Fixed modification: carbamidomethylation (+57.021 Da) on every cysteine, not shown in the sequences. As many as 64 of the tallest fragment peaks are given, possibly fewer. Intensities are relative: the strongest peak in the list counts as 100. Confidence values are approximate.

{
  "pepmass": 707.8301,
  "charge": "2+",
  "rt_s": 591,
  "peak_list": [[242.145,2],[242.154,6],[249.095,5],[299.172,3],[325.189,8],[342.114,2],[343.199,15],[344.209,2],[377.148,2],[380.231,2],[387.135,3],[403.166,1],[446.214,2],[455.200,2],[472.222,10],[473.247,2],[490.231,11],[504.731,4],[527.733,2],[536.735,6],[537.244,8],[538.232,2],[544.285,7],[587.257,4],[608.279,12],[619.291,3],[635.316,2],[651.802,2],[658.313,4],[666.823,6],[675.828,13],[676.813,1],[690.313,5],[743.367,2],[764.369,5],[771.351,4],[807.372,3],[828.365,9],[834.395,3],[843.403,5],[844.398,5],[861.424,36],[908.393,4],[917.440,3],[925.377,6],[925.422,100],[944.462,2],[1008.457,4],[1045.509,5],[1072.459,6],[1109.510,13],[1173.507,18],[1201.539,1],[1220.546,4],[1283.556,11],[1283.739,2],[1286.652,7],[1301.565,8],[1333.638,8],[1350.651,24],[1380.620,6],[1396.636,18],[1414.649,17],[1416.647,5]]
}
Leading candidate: IQTM[+15.9949]PGYANTM[+15.9949]R (prob. 99%)
Monoisotopic mass: 1413.6381 Da
Mass error: +5.4 ppm
Share of listed intensity explained: 70%
Backbone bonds with an ion: 8 of 11
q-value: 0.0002
Precursor neutral mass: 1413.646 Da
Fragment matches: 242.15: b2, 325.19: b3-H2O, 343.20: b3, 377.15: int(QTM[+15.9949]), 403.17: int(TM[+15.9949]PG), 472.22: b4-H2O, 473.25: y4-CH4SO, 490.23: b4, 504.73: y9-CH4SO^2, 527.73: y9-H2O^2, 536.74: y9^2, 537.24: y4, 544.29: y5-CH4SO, 587.26: y10^2, 608.28: y5, 675.83: precursor-CH4SO^2, 764.37: y7-CH4SO, 771.35: y6, 807.37: b7, 828.37: y7, 861.42: y8-CH4SO, 908.39: y8-NH3, 925.42: y8, 1008.46: y9-CH4SO, 1072.46: y9, 1109.51: y10-CH4SO, 1173.51: y10, 1283.56: y11-H2O, 1301.57: y11, 1414.65: precursor

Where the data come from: enzyme=trypsin. Note that the instrument was timsTOF Pro.